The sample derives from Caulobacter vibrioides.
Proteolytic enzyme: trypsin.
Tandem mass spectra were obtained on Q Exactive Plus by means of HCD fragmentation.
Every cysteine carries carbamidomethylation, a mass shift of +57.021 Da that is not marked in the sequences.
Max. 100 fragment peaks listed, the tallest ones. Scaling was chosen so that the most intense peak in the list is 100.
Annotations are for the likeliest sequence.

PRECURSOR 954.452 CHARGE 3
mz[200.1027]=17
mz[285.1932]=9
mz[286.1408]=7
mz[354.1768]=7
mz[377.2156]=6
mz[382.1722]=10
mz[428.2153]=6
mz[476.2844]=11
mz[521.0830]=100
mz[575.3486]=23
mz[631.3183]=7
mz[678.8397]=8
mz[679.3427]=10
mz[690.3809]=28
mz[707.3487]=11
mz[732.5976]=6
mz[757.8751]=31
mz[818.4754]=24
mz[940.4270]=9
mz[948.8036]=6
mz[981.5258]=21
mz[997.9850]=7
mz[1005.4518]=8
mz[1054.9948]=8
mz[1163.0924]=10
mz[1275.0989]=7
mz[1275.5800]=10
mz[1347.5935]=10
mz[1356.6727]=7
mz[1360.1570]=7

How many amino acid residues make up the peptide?
Its length is 25 residues.

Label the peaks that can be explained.
m/z 377.2156: y3+
m/z 476.2844: y4+
m/z 575.3486: y5+
m/z 690.3809: y6+
m/z 818.4754: y7+
m/z 981.5258: y8+
m/z 1356.6727: y11+
m/z 678.8397: y11++
m/z 707.3487: y12++
m/z 757.8751: y13++
m/z 1275.0989: y21++
m/z 1360.1570: y23++
m/z 200.1027: b3+
m/z 428.2153: b5+
m/z 1005.4518: b9+
m/z 1347.5935: b12+
m/z 286.1408: int GLD
m/z 679.3427: y11++ isotope

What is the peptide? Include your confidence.
AAGLDYYNHNLDTGPDYYKDVVTTR
Posterior probability: 99%

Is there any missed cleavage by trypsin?
missed=1; after K19.

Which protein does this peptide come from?
Biotin synthase (bioB, B8H640), residues 149 to 173.